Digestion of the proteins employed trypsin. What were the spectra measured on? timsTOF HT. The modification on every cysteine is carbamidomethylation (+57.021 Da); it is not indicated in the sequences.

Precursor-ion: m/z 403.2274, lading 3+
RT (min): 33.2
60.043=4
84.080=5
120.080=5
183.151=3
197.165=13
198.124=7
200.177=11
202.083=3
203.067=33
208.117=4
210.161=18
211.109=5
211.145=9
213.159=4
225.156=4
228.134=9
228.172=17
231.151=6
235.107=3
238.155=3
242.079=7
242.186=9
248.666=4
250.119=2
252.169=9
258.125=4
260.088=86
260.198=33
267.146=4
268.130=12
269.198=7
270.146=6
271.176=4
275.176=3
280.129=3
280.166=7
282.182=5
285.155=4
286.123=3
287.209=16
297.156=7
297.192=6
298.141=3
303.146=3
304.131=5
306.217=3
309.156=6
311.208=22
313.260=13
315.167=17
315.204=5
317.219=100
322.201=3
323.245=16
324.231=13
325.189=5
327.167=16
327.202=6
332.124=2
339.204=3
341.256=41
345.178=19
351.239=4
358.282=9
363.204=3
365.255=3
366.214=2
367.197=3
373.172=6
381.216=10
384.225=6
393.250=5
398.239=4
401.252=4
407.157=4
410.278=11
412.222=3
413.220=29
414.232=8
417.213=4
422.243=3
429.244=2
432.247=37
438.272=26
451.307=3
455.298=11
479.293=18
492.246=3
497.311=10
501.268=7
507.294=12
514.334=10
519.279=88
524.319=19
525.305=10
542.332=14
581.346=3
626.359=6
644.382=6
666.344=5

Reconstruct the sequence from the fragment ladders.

A neutral mass of 1206.660 Da follows from the precursor at m/z 403.2274 with charge 3+.

Take water plus a proton (19.018) as the start and read the y series from the C-terminus:
y2 260.198: +241.180 = a mass that would fit K + L/I
y3 317.219: +57.021 = G
y4 432.247: +115.028 = D
y5 519.279: +87.032 = S
y6 666.344: +147.065 = F
Interval from the last y ion to the full peptide (MH+): 541.32 = an open gap

Reading the b ions from the N-terminus, with a proton (1.007) as the start:
b2 228.172: +227.165 = a mass that would fit K + V
b3 341.256: +113.084 = L/I
b4 455.298: +114.042 = N
b5 542.332: +87.034 = S

Sequence with mass gaps: (227.165 Da)LNSFSDG(241.180 Da). Any L could be I.

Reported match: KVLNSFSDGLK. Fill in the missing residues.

KV accounts for the 227.165 gap (calc. 227.163).
LK accounts for the 241.180 gap (calc. 241.179).
Peptide mass: 1206.661 Da (calculated).

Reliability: 0.99
Interpreted peaks:
m/z 60.043: imm S
m/z 84.080: imm K-NH3
m/z 120.080: imm F
m/z 200.177: a2
m/z 202.083: internal NS
m/z 203.067: internal SD
m/z 210.161: b2-H2O
m/z 211.145: b2-NH3
m/z 213.159: internal VL
m/z 228.134: internal LN
m/z 228.172: b2
m/z 235.107: internal SF
m/z 242.079: internal SDG-H2O
m/z 242.186: y2-H2O
m/z 260.088: internal SDG
m/z 260.198: y2
m/z 297.156: internal LNS-H2O
m/z 313.260: a3
m/z 315.167: internal LNS
m/z 317.219: y3
m/z 323.245: b3-H2O
m/z 324.231: b3-NH3
m/z 327.202: internal VLN
m/z 341.256: b3
m/z 373.172: internal SDGL
m/z 407.157: internal FSDG
m/z 414.232: y4-H2O
m/z 432.247: y4
m/z 438.272: b4-NH3
m/z 455.298: b4
m/z 501.268: y5-H2O
m/z 514.334: a5
m/z 519.279: y5
m/z 524.319: b5-H2O
m/z 525.305: b5-NH3
m/z 542.332: b5
m/z 666.344: y6